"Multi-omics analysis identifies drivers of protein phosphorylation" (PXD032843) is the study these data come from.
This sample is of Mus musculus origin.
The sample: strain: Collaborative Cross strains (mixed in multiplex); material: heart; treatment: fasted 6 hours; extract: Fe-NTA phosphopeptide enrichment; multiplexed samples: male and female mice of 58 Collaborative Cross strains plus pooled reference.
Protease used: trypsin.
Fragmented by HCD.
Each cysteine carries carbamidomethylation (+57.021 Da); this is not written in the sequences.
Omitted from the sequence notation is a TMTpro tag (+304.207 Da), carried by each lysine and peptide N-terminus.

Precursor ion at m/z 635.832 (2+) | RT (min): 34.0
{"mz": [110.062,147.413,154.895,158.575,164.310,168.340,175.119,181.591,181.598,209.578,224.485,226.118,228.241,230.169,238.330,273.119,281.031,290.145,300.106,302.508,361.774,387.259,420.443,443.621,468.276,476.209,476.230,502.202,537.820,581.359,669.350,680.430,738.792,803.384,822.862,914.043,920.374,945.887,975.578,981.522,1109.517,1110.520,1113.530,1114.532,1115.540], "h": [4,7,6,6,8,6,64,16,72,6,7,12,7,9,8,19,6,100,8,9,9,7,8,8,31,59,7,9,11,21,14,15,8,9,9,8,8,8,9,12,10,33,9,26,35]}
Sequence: YIVDADDR [0.99]
Molecular formula: C49[13C]7H88N12[15N]2O19
Theoretical neutral mass: 1269.6526 Da
Bond coverage: 6 of 7
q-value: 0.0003
Species: Mus musculus
Precursor neutral mass: 1269.649 Da
Order taken from the database: A5-D6
Interpreted peaks:
mz,ion
290.145,y2+
175.119,y1+
476.209,y4+
468.276,b1+
581.359,b2+
273.119,y2-NH3+
680.430,b3+
981.522,b6+
803.384,y7+